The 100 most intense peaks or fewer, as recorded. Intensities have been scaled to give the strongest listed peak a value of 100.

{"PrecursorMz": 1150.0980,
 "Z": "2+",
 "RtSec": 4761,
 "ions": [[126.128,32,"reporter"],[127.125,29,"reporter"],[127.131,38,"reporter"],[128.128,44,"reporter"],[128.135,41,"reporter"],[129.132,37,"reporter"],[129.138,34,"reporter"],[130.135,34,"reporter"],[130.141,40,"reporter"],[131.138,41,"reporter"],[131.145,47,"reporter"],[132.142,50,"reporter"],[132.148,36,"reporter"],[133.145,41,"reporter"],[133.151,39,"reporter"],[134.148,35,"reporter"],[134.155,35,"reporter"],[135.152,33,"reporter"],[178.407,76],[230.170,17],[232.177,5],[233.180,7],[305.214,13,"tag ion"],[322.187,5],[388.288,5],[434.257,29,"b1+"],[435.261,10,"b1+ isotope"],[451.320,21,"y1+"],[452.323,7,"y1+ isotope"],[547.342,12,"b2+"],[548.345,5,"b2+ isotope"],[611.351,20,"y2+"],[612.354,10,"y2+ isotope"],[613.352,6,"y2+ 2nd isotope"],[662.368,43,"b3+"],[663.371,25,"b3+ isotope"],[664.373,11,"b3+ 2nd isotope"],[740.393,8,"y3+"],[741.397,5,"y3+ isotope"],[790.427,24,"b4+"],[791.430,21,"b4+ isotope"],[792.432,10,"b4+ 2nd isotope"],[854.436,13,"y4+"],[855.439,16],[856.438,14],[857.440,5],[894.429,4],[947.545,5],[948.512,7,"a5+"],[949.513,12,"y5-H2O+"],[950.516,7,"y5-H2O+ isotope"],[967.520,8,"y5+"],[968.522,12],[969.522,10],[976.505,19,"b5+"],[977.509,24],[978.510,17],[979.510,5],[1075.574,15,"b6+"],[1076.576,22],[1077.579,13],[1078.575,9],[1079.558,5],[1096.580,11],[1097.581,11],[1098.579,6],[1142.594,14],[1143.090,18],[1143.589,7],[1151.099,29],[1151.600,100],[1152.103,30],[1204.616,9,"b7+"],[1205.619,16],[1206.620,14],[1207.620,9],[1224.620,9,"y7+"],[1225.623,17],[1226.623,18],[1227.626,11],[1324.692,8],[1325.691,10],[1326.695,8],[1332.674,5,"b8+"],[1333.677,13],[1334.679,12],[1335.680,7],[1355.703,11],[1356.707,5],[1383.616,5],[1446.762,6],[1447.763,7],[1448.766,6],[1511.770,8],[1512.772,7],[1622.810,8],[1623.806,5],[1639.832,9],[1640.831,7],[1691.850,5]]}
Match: (tmtpro)-ELDQWVEQLNEC(cam)K(tmtpro)
Posterior probability: 0.99
Modified residues: a TMTpro tag on the N-terminus, carbamidomethylation on C12 and a TMTpro tag on K13 | Formula: C88[13C]14H161N21[15N]4O32S | Explained intensity: 59% | Bonds covered: 12 of 12 | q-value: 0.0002 | Species: Homo sapiens | Neutral mass: 2298.181 Da | Residues whose order the peaks leave open: none

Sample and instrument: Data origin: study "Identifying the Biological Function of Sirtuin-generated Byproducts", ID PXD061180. The sample was sourced from Homo sapiens. Sample details: strain: HCT116; material: cell lysate; extract: soluble fraction after 48-58 °C heat gradient; multiplexed treatments: water control, O-acetyl-ADP-ribose, ADP-ribose, nicotinamide, NAD, AMP (1 mM each). Digestion: trypsin. Tandem mass spectra were obtained on Orbitrap Fusion Lumos by means of HCD fragmentation.